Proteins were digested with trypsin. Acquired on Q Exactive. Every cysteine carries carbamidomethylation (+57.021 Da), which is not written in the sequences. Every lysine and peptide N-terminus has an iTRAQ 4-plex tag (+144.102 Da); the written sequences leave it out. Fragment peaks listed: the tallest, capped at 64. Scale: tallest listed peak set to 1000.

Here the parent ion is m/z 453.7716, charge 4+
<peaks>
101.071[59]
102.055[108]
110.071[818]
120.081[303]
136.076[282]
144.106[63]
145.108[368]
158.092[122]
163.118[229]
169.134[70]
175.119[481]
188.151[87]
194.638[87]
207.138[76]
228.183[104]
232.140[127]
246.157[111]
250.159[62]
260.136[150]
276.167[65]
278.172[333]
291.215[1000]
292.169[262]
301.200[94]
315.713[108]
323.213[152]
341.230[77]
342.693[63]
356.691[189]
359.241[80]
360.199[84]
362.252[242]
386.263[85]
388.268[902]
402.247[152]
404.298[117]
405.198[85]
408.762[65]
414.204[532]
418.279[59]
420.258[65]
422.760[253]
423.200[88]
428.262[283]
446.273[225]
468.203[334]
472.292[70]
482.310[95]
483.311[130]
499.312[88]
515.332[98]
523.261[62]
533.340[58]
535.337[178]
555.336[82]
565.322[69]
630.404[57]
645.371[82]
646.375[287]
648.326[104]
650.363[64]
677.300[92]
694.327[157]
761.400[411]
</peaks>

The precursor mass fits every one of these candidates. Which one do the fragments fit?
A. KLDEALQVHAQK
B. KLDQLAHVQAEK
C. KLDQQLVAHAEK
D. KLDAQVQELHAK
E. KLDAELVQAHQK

D: KLDAQVQELHAK. b and y ion matches: 2 for A, 3 for B, 3 for C, 7 for D and 2 for E.

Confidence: firm, 98%
Interpreted peaks: [(101.071, "immonium Q"), (102.055, "immonium E"), (110.071, "immonium H"), (145.108, "intact tag"), (250.159, "y_3++"), (291.215, "y_1"), (323.213, "b_3++"), (362.252, "y_2"), (422.760, "b_5++"), (472.292, "b_6++"), (499.312, "y_3")]